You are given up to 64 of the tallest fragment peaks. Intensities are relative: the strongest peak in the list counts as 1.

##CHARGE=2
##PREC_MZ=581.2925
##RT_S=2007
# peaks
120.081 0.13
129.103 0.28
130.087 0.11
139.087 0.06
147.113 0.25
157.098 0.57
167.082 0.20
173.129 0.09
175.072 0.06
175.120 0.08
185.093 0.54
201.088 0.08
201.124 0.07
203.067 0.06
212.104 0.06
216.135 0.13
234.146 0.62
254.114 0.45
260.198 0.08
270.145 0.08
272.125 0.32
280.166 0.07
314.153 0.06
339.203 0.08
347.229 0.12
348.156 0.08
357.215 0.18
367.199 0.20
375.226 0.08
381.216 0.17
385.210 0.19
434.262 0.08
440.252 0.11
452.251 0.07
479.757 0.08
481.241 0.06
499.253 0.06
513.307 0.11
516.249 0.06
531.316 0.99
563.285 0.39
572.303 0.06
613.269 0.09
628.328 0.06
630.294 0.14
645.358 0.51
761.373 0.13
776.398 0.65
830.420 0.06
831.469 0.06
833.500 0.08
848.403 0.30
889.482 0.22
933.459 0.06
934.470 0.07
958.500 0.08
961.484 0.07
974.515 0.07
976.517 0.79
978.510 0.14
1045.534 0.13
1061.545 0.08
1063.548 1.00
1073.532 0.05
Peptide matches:
#1 PSSLMNPSLSK at M+1 (90%)
Elemental formula: C49H85N13O17S; Calculated mass: 1159.5907 Da; Share of listed intensity explained: 76%; Protein: Mediator of RNA polymerase II transcription subunit 1 (MED1, Q15648); Species: Homo sapiens
Peaks accounted for: y1 147.113 | y2 234.146 | y3 347.229 | y4 434.262 | y5 531.316 | y6 645.358 | y7 776.398 | y8 889.482 | y9 976.517 | y10 1063.548 | b2 185.093 | b3 272.125 | b4 385.210 | b5 516.249 | b6 630.294 | y1-H2O 129.103 | y1-NH3 130.087 | y2-H2O 216.135 | y5-H2O 513.307 | y6-NH3 628.328 | y9-H2O 958.500 | y9-H2O^2 479.757 | y10-H2O 1045.534 | b2-H2O 167.082 | b3-H2O 254.114 | b4-H2O 367.199 | b6-NH3 613.269 | a2 157.098 | a4 357.215 | int(SL-CO) 173.129 | int(SS) 175.072 | int(SL) 201.124 | int(NP) 212.104

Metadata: The sample is from Homo sapiens. Proteins were subjected to digestion with trypsin. Fragmentation: HCD.